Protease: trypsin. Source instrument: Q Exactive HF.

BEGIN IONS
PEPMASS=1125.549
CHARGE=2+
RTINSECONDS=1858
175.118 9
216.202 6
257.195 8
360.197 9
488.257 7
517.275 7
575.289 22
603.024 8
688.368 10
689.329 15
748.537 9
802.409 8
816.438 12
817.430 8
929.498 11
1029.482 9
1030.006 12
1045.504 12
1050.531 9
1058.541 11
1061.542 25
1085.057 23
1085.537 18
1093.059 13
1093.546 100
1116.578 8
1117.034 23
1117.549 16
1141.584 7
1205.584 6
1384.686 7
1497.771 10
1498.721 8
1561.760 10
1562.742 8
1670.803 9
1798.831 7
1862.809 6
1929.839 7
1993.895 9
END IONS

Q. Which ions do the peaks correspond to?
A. 175.118 y(1), 257.195 b(2), 360.197 y(3), 488.257 y(4), 517.275 b(4), 575.289 y(5), 688.368 y(6), 689.329 b(6), 802.409 b(7), 816.438 y(7), 929.498 y(8), 1029.482 b(18)-18(2+), 1045.504 b(9), 1058.541 y(9), 1093.546 precursor-64(2+), 1117.034 precursor-17(2+), 1141.584 y(10)-64, 1205.584 y(10), 1498.721 b(13)-64, 1561.760 y(13), 1562.742 b(13), 1862.809 y(16), 1993.895 y(17)

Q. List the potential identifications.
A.
#1 KKMEGDLNEM(ox)EIQLSQANR (99%)

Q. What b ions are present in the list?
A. b2, b4, b6, b7, b9 and b13.

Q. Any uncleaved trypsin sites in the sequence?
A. 2, after K1 and K2.